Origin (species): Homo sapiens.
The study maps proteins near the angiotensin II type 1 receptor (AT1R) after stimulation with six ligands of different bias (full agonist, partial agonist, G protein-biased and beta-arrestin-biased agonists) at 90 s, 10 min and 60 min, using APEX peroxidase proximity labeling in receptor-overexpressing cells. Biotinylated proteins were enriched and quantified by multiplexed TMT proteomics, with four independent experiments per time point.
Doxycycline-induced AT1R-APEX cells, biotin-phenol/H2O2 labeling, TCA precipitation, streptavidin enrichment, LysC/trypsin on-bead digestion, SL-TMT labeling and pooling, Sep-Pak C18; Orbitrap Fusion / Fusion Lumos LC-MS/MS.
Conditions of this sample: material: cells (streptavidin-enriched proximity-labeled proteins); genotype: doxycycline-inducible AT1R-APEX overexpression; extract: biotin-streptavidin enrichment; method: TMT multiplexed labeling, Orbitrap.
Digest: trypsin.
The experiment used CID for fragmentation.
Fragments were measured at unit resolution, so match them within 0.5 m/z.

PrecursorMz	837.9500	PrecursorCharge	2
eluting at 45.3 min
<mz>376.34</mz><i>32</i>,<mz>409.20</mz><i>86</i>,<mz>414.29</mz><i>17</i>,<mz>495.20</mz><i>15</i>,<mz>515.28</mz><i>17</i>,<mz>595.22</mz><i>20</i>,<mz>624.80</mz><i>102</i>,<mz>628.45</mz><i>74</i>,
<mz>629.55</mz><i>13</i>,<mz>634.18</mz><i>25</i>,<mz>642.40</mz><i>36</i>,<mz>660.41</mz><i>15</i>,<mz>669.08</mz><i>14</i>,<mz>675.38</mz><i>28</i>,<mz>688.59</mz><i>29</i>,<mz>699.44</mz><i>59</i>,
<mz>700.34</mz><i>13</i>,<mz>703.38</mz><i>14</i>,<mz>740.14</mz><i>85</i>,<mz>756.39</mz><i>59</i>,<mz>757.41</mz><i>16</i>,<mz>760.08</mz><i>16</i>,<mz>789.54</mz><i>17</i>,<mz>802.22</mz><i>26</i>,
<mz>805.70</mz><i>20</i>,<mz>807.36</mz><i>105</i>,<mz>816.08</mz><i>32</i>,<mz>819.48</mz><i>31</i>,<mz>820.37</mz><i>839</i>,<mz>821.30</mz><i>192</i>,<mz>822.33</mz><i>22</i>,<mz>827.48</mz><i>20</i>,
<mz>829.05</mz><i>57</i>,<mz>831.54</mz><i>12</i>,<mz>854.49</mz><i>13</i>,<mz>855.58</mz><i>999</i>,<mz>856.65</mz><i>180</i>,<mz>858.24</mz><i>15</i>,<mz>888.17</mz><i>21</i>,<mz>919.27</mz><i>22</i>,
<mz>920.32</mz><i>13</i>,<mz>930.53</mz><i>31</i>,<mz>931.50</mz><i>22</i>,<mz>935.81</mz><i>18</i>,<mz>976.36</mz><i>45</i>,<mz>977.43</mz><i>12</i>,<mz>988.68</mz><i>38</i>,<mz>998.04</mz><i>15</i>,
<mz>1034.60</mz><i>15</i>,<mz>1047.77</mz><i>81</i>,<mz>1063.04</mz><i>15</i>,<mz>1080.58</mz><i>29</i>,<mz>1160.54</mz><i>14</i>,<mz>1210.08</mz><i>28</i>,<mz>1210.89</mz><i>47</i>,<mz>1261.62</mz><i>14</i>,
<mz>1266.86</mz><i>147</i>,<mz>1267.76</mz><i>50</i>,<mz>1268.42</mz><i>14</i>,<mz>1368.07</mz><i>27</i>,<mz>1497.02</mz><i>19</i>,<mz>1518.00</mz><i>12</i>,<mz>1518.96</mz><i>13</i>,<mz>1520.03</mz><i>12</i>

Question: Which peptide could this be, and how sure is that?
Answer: (+229.16)-AITIAGVPQSVTEC(+57.02) 99%

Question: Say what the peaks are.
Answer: y3 409.20, y7 820.37, y8 919.27, y9 976.36, y10 1047.77, b4 628.45, b5 699.44, b6 756.39, b7 855.58, b9 1080.58, b11 1266.86, b12 1368.07, y7-H2O 802.22, precursor-H2O^2+ 829.05, b4 isotope 629.55, b5 isotope 700.34, b6 isotope 757.41, y7 isotope 821.30, b7 isotope 856.65, y8 isotope 920.32, y9 isotope 977.43, b11 isotope 1267.76

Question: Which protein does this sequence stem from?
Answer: Poly(rC)-binding protein 1 (PCBP1, Q15365), residues 145 to 158.

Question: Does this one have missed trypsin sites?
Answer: Missed cleavages: none.